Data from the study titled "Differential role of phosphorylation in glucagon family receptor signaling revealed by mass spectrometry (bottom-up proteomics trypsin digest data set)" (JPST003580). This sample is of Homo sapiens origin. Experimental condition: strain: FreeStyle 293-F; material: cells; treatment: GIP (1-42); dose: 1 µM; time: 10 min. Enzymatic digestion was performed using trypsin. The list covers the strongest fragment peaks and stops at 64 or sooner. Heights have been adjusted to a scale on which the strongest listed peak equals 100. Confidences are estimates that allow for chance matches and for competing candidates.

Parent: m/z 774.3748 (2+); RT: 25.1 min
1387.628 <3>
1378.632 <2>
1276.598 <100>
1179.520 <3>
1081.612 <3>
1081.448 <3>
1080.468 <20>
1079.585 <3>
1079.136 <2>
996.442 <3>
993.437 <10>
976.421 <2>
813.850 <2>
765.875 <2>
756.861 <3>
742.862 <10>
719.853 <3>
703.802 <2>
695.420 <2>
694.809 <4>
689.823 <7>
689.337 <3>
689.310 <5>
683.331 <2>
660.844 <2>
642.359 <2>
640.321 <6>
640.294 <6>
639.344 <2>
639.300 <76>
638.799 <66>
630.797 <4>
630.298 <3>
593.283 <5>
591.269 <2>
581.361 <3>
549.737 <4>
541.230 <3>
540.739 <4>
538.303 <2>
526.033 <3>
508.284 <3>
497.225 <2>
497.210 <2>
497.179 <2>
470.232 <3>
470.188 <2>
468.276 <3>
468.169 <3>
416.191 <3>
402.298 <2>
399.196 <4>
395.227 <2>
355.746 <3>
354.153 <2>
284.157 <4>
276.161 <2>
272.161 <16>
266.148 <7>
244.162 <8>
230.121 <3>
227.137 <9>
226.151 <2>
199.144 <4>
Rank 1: (+57.02)-LTPVSPESSSTEEK
Probability: 40%
Assigned peaks: 244.16: a2, 272.16: b2, 468.28: b4, 497.23: y9^2, 540.74: y10^2, 593.28: y5, 638.80: y12^2, 639.30: y12^2+i, 689.31: y13^2, 765.88: precursor-NH3^2, 976.42: y9-NH3, 993.44: y9, 1080.47: y10, 1179.52: y11, 1276.60: y12